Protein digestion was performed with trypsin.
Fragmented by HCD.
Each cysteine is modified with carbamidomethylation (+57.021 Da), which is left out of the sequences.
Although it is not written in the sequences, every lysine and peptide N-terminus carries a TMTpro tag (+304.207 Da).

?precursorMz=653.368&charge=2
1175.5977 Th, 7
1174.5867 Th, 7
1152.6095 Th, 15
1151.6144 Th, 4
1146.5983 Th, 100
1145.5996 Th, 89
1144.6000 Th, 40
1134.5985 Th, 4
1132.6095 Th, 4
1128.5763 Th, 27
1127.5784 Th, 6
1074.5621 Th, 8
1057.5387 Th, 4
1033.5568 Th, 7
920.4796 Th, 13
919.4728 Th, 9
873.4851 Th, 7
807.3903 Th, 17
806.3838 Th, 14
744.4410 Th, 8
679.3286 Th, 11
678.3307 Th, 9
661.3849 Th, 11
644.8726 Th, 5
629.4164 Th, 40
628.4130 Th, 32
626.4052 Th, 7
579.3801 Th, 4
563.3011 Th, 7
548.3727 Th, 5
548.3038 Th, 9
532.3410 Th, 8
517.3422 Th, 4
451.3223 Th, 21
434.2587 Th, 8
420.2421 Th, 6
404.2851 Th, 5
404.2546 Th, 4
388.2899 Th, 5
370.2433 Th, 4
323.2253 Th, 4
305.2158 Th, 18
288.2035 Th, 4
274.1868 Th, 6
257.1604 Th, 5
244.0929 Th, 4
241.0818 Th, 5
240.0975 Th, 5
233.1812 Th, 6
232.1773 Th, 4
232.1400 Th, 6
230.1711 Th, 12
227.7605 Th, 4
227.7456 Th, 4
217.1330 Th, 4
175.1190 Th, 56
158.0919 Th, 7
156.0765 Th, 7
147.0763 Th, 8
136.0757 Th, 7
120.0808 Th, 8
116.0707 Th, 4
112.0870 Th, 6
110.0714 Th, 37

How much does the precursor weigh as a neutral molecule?
Neutral mass = 2 × (m/z − 1.00728) = 1304.721 Da.

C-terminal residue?
Arginine, R.

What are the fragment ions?
175.1190 = y1, 274.1868 = y2, 628.4130 = y5, 434.2587 = b1, 563.3011 = b2, 678.3307 = b3, 806.3838 = b4, 919.4728 = b5, 158.0919 = y1-NH3, 257.1604 = y2-NH3, 370.2433 = y3-NH3, 112.0870 = imm(R-NH3), 305.2158 = cleaved tag

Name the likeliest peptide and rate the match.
{"EEDQLLVR": 0.99}

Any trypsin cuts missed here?
Count: 0.